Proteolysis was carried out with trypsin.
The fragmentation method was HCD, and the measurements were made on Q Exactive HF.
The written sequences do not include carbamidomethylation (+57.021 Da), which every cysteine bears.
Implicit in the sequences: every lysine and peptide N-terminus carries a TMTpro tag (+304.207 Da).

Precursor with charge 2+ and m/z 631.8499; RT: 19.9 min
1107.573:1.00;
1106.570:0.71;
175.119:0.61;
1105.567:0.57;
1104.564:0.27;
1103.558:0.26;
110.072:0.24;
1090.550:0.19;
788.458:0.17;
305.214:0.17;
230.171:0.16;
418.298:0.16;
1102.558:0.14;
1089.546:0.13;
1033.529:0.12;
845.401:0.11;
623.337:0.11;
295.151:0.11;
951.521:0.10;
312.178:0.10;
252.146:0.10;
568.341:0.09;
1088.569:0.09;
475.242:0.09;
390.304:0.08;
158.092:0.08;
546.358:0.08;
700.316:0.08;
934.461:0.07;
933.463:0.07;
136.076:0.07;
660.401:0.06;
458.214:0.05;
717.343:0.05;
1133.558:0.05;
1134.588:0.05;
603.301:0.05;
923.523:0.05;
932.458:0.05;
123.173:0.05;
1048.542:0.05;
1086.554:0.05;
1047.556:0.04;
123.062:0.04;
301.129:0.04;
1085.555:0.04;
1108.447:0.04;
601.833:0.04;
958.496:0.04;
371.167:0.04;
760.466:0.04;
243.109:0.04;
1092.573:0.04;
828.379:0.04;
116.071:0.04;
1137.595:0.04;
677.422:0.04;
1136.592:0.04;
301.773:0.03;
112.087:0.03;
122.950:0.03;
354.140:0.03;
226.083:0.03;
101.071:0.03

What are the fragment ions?
175.119 (y1) | 312.178 (y2) | 475.242 (y3) | 603.301 (y4) | 717.343 (y5) | 845.401 (y6) | 418.298 (b1) | 546.358 (b2) | 660.401 (b3) | 788.458 (b4) | 951.521 (b5) | 158.092 (y1-17) | 295.151 (y2-17) | 458.214 (y3-17) | 700.316 (y5-17) | 828.379 (y6-17) | 390.304 (a1) | 760.466 (a4) | 923.523 (a5) | 623.337 (parent-17^2) | 371.167 (internal QNQ) | 101.071 (imm Q) | 110.072 (imm H) | 112.087 (imm R-17) | 136.076 (imm Y) | 305.214 (whole tag)

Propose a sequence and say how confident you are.
IQNQYHR (0.99)

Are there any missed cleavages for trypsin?
No, none.

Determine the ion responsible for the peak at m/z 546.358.
m/z 546.358 = b2; the first 2 residues (IQ), charge 1+.

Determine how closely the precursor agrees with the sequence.
Taking 631.8499 as the calculated m/z, the error equals 0.0 ppm.

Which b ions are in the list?
b1, b2, b3, b4 and b5.